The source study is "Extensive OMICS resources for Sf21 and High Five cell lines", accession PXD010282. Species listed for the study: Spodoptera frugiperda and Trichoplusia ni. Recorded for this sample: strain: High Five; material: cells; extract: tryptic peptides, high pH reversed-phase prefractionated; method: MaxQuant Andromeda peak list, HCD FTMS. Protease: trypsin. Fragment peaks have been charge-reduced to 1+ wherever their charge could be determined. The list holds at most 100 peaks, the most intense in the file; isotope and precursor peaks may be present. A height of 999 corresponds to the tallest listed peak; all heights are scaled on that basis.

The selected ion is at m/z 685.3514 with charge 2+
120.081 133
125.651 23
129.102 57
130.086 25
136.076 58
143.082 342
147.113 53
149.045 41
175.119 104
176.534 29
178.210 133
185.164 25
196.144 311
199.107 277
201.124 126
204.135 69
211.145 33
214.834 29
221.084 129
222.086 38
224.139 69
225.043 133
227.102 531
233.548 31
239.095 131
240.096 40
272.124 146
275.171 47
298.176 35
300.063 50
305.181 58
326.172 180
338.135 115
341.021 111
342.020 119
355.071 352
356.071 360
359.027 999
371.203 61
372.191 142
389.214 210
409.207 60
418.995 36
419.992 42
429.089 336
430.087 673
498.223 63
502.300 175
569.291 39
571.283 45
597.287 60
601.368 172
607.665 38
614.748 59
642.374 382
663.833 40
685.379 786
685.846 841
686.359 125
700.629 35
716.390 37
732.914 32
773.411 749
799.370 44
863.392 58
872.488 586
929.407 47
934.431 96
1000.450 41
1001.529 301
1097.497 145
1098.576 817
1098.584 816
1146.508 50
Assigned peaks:
y1: 147.11
y2: 275.17
y3: 389.21
y4: 502.30
y5: 601.37
y6: 716.39
y7: 773.41
y8: 872.49
y9: 1001.53
y10: 1098.58
b1: 143.08
b2: 272.12
b4: 498.22
b5: 597.29
y1-H2O: 129.10
y1-NH3: 130.09
y3-H2O: 371.20
y3-NH3: 372.19
a5: 569.29
internal PEV: 326.17
Peptide matches:
* (carb)-VEPEVGDVINQK (confidence 90%)
Calculated mass: 1368.6885 Da
Share of listed intensity explained: 31%
Protein's organism: Trichoplusia ni